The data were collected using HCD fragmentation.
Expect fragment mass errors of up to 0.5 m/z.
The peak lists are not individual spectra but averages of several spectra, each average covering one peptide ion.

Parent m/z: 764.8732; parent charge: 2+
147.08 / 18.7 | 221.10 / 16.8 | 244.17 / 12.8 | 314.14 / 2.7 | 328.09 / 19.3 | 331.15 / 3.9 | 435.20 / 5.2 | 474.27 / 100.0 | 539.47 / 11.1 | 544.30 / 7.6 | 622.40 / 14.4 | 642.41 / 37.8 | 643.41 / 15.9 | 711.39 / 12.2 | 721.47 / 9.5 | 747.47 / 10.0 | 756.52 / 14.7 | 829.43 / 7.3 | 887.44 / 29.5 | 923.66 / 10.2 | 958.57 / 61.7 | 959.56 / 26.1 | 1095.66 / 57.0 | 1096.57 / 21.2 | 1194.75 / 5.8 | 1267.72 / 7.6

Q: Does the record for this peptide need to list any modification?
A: None.

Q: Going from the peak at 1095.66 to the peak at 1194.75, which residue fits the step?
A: Difference 99.09, in line with valine (V) (residue mass 99.07).

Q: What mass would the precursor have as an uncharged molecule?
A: The calculation (m/z − 1.00728) × 2 returns 1527.732 Da.

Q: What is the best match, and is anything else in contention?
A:
- GYNVHASVLNPDDK (prob. 0.99)

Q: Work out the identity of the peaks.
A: y1 (147.08) | b2 (221.10) | y2-H2O (244.17) | y8-H2O²⁺ (435.20) | y4 (474.27) | y10-H2O²⁺ (539.47) | b6 (642.41) | b6 M+1 (643.41) | b7-H2O (711.39) | y8 (887.44) | b9-H2O (923.66) | y9 (958.57) | y9 M+1 (959.56) | y10 (1095.66) | y10 M+1 (1096.57) | y11 (1194.75) | b12 (1267.72)

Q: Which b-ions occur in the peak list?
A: b2, b6 and b12.

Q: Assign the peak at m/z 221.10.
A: That's b2 at m/z 221.10, in other words the first 2 residues (GY), charge 1+.

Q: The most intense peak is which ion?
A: The signal at m/z 474.27 corresponds to y4, namely the last 4 residues (PDDK), charge 1+.